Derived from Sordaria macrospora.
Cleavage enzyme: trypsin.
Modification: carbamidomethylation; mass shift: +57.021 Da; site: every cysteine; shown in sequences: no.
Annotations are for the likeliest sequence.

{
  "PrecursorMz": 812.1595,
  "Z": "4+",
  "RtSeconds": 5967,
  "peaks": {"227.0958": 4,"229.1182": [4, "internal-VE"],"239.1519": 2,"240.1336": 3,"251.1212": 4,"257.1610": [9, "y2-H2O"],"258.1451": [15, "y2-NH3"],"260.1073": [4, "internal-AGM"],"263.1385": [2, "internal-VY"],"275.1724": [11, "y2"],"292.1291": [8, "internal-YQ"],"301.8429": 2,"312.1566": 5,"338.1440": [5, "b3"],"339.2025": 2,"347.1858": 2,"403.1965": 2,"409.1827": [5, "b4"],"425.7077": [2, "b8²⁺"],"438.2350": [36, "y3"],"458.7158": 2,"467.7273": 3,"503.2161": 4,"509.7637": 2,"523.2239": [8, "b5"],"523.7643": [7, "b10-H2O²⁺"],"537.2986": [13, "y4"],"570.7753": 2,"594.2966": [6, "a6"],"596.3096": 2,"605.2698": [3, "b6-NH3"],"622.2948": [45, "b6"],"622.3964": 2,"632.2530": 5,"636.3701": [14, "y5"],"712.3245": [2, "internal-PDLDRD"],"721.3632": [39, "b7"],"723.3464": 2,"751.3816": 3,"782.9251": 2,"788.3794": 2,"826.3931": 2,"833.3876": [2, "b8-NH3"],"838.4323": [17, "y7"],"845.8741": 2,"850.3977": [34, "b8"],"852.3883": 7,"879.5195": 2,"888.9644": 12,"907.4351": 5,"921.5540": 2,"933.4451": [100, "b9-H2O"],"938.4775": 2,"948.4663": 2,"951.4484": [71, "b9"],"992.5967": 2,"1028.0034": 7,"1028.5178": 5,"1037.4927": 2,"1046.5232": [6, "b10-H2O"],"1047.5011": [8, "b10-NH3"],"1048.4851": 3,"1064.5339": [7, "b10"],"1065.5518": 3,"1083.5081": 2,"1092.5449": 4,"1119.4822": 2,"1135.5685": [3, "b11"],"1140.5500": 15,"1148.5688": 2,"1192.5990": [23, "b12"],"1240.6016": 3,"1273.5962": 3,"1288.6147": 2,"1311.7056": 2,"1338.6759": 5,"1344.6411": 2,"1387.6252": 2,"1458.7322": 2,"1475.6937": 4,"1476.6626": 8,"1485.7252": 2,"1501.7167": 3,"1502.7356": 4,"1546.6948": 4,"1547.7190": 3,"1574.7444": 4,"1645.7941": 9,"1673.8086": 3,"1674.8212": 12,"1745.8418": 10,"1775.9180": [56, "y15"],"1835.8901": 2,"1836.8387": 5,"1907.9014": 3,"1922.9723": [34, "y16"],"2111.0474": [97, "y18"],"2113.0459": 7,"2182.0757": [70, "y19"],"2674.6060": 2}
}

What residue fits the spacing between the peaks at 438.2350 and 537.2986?
That is a gap of 99.0636, so it matches valine (V) (residue mass 99.0684).

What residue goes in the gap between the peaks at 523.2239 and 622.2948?
For a gap of 99.0709, the match is valine (V), with residue mass 99.0684.

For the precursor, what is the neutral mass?
Using (m/z − 1.00728) × 4, the mass is 3244.609 Da.

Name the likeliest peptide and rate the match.
- AEHANVVETLAGMFPDLDRDIISDVVYQK | very strong, 99%

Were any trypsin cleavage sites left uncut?
1 skipped, after R19.

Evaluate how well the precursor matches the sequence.
The computed m/z is 812.1591; the error is therefore +0.5 ppm.

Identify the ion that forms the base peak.
The peak at m/z 933.4451 comes from b9-H2O, that is, the first 9 residues (AEHANVVET), charge 1+ after loss of water.